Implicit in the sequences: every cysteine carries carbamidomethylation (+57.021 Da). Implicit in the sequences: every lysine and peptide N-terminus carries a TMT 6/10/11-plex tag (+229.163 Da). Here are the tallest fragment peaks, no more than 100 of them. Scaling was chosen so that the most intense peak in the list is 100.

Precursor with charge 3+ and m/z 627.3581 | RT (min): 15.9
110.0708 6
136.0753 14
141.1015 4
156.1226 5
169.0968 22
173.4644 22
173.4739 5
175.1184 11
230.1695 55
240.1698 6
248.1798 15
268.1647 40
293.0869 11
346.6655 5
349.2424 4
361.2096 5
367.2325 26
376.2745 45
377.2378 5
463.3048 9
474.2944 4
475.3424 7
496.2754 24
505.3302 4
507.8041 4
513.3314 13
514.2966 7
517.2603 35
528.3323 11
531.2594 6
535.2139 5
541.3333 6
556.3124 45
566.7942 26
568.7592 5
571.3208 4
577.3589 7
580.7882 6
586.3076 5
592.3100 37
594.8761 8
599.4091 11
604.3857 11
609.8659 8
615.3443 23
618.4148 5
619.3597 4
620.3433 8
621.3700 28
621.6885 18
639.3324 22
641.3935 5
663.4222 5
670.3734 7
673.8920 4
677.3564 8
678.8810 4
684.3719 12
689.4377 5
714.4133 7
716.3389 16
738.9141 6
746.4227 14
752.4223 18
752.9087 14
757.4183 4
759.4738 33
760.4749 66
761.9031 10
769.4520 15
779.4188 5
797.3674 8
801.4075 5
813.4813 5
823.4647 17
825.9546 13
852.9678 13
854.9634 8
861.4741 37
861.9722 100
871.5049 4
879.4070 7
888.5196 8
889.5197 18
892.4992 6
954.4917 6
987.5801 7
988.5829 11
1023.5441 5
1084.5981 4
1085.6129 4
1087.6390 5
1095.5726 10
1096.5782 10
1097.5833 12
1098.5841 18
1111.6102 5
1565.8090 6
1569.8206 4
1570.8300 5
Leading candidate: FFDKDQQHK
Conf.: 99%
Modified residues: only the fixed ones; Elemental formula: C78[13C]12H137N18[15N]3O22; Monoisotopic mass: 1879.0561 Da; Precursor mass error: -1.9 ppm; Share of listed intensity explained: 25%; Measured neutral mass: 1879.052 Da; Residues the ladder does not order: K4-D5
Annotation:
- whole tag, 230.1695
- b5 2+, 556.3124
- y1, 376.2745
- y6 2+, 621.3700
- b3, 639.3324
- y8 2+, 752.4223
- parent-NH3 3+, 621.6885
- y4, 769.4520
- b8 2+, 752.9087
- y2, 513.3314
- b7 2+, 684.3719
- b6 2+, 620.3433
- y7-NH3 2+, 670.3734
- immonium H, 110.0708
- y3, 641.3935
- b1, 377.2378
- b5, 1111.6102
- a1, 349.2424
- y7 2+, 678.8810

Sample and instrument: The sample derives from Thermochaetoides thermophila. Sample details: strain: CGMCC 3.17990; material: mycelium; medium: CCM medium; time: 3 days growth; temperature: 30, 50 and 55 °C mixed in one TMT set; fraction: 11. Digestion protease: trypsin. The instrument in this experiment was Q Exactive Plus; ions were fragmented by HCD.